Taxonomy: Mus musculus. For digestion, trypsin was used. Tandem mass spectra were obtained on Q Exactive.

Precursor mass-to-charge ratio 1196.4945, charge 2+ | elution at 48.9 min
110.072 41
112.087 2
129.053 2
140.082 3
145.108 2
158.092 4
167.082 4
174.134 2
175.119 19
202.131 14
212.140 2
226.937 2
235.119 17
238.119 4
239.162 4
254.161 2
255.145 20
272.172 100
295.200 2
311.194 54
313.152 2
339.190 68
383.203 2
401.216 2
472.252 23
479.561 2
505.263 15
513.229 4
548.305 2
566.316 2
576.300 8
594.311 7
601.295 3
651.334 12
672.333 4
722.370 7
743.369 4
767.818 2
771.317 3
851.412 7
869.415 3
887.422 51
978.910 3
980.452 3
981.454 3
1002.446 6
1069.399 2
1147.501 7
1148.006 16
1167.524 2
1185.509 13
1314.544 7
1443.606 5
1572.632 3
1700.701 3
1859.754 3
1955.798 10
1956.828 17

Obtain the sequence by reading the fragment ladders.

Taking the precursor at m/z 1196.4945 with its charge of 2+, we get a neutral mass of 2390.974 Da.

y ladder as read from the C-terminus, with water plus a proton (19.018) as the base:
y1 175.119: +156.101 = R
y2 272.172: +97.053 = P
y3 401.216: +129.044 = E
y4 472.252: +71.036 = A
y5 601.295: +129.043 = E
y6 672.333: +71.038 = A
y7 743.369: +71.036 = A
y9 887.422: +144.053 = possibly G + S (order not shown)
y10 1002.446: +115.024 = D
Taking the last y ion from MH+ leaves 1389.54 = a gap of unknown composition

b series, reading in from the N-terminus, initial value a proton (1.007):
b1 202.131: +201.124 = G with the terminal +144.10
b2 339.190: +137.059 = H
b(n) 594.311: +255.121 = a gap of unknown composition
b(n) 651.334: +57.023 = G
b(n) 722.370: +71.036 = A
b(n) 851.412: +129.042 = E
b(n) 980.452: +129.040 = E

Across the two ladders, b 980.452 to the complement of y 1002.446: 410.09 = a gap of unknown composition

Together the steps give [+144.1021]-GH[gap 255.121]GAEE[gap 410.09]D[gap 144.053]AAEAEPR, with each open stretch written as its mass.

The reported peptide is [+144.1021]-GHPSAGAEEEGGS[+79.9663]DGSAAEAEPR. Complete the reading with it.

The gap of 255.121 is PSA, calculated 255.122.
The gap of 410.09 is EGGS[+79.9663], calculated 410.084.
The gap of 144.053 is GS, calculated 144.053.
Its calculated mass is 2390.973 Da, and the precursor gives 2390.974.

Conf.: 0.99
Ions assigned: y2 = 272.172, b2 = 339.190, a2 = 311.194, y9 = 887.422, immonium H = 110.072, y4 = 472.252, y2-NH3 = 255.145, y1 = 175.119, int. HP = 235.119, precursor-H3PO4^2 iso1 = 1148.006, b4-H2O = 505.263, b1 = 202.131, y13-H3PO4 = 1185.509, b6 = 651.334, b5-H2O = 576.300, y14-H3PO4 = 1314.544, b5 = 594.311, b7 = 722.370, precursor-H3PO4^2 = 1147.501, b8 = 851.412, y10 = 1002.446, y15-H3PO4 = 1443.606, y6 = 672.333, y7 = 743.369, int. PSAGAE = 513.229, y1-NH3 = 158.092, y18-H3PO4 = 1700.701, y5 = 601.295, y16-H3PO4 = 1572.632, b9 iso1 = 981.454, y9-H2O = 869.415, b9 = 980.452, y3 = 401.216, a5 = 566.316, immonium R-NH3 = 112.087, y2-H2O = 254.161, a1 = 174.134, int. PSAG = 313.152, whole tag = 145.108, y3-H2O = 383.203